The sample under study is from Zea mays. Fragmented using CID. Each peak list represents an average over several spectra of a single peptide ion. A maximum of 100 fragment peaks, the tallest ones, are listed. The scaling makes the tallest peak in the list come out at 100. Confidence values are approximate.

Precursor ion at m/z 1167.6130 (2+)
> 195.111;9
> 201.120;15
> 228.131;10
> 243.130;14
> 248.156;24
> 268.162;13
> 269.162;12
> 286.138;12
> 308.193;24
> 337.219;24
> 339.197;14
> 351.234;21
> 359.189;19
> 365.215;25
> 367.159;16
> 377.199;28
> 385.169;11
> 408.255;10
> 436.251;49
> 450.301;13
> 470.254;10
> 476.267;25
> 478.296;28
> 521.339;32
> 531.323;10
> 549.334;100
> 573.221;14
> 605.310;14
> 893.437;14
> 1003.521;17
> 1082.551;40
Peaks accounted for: internal-PP = 195.111; internal-LE = 243.130; y2 = 248.156; b3 = 268.162; internal-GLD = 286.138; internal-PPL = 308.193; a4 = 337.219; y3-18 = 359.189; b4 = 365.215; y3 = 377.199; a5 = 450.301; y4 = 476.267; b5 = 478.296; a6 = 521.339; b6-18 = 531.323; b6 = 549.334; y5 = 605.310; y19^2 = 893.437; y9 = 1003.521; y23^2 = 1082.551
Putative peptide: LGPPLAPSGGGGGEALGLDLEVETK
Conf.: good, 90%
Modifications: none
Molecular formula: C102H168N26O36
Order not shown by the fragments: L1-G2, P7-L16, G17-L20, T24-K25